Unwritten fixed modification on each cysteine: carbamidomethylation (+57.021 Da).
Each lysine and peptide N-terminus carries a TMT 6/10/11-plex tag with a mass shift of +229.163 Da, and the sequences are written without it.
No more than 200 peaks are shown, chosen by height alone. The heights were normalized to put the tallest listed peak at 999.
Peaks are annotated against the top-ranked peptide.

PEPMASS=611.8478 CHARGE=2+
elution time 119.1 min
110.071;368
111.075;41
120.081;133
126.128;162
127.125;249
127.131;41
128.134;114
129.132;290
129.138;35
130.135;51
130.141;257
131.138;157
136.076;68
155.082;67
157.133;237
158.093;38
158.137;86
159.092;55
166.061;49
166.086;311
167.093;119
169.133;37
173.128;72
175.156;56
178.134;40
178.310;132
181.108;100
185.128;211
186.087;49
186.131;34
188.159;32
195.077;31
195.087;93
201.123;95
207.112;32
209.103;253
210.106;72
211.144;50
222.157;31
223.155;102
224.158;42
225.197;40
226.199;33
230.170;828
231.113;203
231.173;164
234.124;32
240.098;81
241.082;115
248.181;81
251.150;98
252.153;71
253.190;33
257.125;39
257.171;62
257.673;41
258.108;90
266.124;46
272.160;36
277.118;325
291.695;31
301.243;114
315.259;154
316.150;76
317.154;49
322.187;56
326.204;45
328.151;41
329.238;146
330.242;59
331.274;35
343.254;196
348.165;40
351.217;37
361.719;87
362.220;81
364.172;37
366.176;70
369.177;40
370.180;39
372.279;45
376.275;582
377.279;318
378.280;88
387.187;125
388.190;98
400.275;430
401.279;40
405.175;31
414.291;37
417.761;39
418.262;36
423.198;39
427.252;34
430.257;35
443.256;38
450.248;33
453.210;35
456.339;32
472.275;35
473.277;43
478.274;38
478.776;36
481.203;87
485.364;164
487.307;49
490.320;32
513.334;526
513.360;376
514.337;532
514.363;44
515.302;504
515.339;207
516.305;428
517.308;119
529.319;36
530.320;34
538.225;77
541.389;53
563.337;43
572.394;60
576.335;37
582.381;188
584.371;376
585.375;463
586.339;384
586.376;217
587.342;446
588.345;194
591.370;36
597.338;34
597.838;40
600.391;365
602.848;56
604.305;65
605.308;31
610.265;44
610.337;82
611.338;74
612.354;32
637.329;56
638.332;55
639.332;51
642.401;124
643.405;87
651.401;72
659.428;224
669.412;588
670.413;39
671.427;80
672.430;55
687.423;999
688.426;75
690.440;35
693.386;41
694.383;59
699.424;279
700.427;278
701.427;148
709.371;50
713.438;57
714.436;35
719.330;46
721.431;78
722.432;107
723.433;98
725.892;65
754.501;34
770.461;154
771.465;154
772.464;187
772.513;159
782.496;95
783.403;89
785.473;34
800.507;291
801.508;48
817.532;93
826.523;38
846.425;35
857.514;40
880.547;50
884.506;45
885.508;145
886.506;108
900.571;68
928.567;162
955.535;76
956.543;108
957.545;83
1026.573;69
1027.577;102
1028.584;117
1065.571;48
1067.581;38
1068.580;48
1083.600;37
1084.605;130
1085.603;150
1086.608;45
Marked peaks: 166.086: y1 +F, 343.254: b1 +L, 400.275: b2 +G, 513.360: b3 +I, 600.391: b4 +S, 687.423: b5 +S, 800.507: b6 +L, 928.567: b7 +Q, 277.118: y2-H2O, 405.175: y3-H2O, 582.381: b4-H2O, 669.412: b5-H2O, 782.496: b6-H2O, 315.259: a1, 372.279: a2, 485.364: a3, 572.394: a4, 659.428: a5, 772.513: a6, 900.571: a7, 602.848: p-H2O 2+, 120.081: immonium F, 230.170: whole tag, 126.128: reporter ion, 127.125: reporter ion, 127.131: reporter ion, 128.134: reporter ion, 129.132: reporter ion, 129.138: reporter ion, 130.135: reporter ion, 130.141: reporter ion, 131.138: reporter ion, 231.173: whole tag isotope, 401.279: b2 isotope, 514.363: b3 isotope, 670.413: b5-H2O isotope, 688.426: b5 isotope, 801.508: b6 isotope
Possible peptides: {"LGISSLQEF": 0.99}
Monoisotopic mass: 1221.6808 Da
Precursor error: +0.2 ppm
Matched intensity: 33%
Bond coverage: 8 of 8
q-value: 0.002
Measured neutral mass: 1221.681 Da

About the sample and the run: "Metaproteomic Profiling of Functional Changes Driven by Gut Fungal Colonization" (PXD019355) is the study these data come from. The biological source of the sample is Mus musculus. Experimental condition: material: jejunal tissue. Proteolysis: trypsin. Spectra were recorded on Orbitrap Fusion Lumos using HCD fragmentation.